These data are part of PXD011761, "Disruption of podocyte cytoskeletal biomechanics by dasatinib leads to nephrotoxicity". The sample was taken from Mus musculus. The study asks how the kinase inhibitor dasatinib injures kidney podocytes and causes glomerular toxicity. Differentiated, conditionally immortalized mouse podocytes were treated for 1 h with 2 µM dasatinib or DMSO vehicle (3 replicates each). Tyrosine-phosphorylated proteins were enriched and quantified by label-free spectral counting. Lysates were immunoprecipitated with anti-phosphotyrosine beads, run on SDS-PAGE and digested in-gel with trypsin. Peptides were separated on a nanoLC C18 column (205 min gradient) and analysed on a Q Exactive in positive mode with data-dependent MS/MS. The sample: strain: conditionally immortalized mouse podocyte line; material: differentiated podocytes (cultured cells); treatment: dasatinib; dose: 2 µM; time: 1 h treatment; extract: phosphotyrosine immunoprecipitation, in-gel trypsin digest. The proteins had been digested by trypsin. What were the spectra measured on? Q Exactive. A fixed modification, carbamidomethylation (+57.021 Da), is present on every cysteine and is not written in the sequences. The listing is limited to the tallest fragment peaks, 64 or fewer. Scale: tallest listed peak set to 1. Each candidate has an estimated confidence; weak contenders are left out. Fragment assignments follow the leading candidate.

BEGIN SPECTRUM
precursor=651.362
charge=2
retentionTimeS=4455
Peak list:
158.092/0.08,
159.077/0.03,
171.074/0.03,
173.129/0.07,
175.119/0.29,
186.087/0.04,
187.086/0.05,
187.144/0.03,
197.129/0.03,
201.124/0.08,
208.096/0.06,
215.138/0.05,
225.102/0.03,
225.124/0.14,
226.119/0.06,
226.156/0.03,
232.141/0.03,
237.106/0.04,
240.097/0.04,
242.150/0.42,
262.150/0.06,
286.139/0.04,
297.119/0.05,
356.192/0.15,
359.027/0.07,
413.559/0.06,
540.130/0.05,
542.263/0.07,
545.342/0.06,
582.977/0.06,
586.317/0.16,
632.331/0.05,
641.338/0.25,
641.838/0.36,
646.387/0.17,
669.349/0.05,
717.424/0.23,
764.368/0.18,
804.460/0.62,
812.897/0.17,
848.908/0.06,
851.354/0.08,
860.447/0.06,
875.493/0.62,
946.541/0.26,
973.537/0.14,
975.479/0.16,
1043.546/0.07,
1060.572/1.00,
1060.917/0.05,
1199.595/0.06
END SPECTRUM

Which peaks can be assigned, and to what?
1060.572 -> y11; 804.460 -> y8; 875.493 -> y9; 242.150 -> b2; 175.119 -> y1; 717.424 -> y7; 646.387 -> y6; 356.192 -> b3; 225.124 -> b2-NH3; 158.092 -> y1-NH3; 1043.546 -> y11-NH3; 262.150 -> y2; 545.342 -> y5; 186.087 -> internal NA; 159.077 -> internal AS

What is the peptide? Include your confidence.
LQNAASATALVSR (prob. 99%)

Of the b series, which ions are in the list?
b2 and b3.

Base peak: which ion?
At m/z 1060.572 the ion is y11, which denotes the last 11 residues (NAASATALVSR), charge 1+.

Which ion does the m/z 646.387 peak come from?
The peak at m/z 646.387 is y6: the last 6 residues (TALVSR), charge 1+.